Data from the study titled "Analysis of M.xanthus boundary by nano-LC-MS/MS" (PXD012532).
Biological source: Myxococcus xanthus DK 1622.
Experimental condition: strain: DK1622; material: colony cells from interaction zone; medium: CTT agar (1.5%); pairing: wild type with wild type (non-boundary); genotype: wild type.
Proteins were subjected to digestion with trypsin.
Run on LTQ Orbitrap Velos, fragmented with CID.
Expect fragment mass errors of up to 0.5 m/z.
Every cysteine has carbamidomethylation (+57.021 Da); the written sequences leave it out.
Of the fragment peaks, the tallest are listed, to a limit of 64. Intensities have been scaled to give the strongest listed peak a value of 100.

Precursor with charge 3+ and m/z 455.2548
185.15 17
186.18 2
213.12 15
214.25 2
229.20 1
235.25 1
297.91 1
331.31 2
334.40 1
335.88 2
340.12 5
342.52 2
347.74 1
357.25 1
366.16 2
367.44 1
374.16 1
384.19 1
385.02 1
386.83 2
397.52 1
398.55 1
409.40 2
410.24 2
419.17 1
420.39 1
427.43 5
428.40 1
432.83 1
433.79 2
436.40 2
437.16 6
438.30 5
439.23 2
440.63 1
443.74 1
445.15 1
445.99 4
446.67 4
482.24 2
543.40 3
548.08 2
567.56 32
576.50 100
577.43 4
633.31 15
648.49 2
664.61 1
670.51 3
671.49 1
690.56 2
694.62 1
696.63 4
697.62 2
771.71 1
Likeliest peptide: VLGWHTPLEGVR, 0.95
Elemental formula: C63H98N18O16 | Precursor error: +1.3 ppm | From protein: Extracellular protease domain protein (MXAN_6539, Q1CY62) | Organism: Myxococcus xanthus | Precursor neutral mass: 1362.743 Da | Order not fixed by the main ion series: W4-T6, P7-E9, G10-R12
Explained peaks:
185.15 a2
213.12 b2
331.31 y3
335.88 y6^2+
445.99 y8-18^2+
548.08 y9^2+
567.56 y10-18^2+
576.50 y10^2+
633.31 y11^2+
670.51 y6
671.49 y6 isotope